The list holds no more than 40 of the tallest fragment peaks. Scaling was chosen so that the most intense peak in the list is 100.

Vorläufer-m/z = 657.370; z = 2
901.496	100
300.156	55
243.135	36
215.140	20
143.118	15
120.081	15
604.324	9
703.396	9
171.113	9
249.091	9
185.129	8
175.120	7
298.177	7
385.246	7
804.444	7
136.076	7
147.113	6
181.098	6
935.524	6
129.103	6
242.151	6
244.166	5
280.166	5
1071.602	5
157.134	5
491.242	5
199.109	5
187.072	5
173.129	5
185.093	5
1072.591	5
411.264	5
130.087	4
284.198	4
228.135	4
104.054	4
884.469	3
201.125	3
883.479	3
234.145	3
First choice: IEGIPTVIMQGR 0.99
Modified residues: none | Molecular formula: C57H100N16O17S | Calculated monoisotopic mass: 1312.7173 Da | Intensity explained: 76% | Bond coverage: 8 of 11 | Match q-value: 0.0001 | Observed mass: 1312.725 Da | Order taken from the database: I1-E2, M9-G11
Marked peaks: {"901.496": "y8", "300.156": "b3", "243.135": "b2", "215.140": "a2", "143.118": "GI-CO internal", "604.324": "y5", "703.396": "y6", "171.113": "GI internal", "175.120": "y1", "298.177": "PTV internal", "804.444": "y7", "181.098": "PT-H2O internal", "280.166": "PTV-H2O internal", "1071.602": "y10", "491.242": "y4", "199.109": "PT internal", "187.072": "EG internal", "173.129": "TV-CO internal", "411.264": "IPTV internal", "104.054": "immonium M", "884.469": "y8-NH3", "201.125": "TV internal", "883.479": "y8-H2O"}

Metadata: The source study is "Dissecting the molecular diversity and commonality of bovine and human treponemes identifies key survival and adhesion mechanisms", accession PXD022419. Recorded for this sample: organism: Treponema sp. T19; material: cell pellet. The protease here was trypsin. Acquisition instrument: Q Exactive.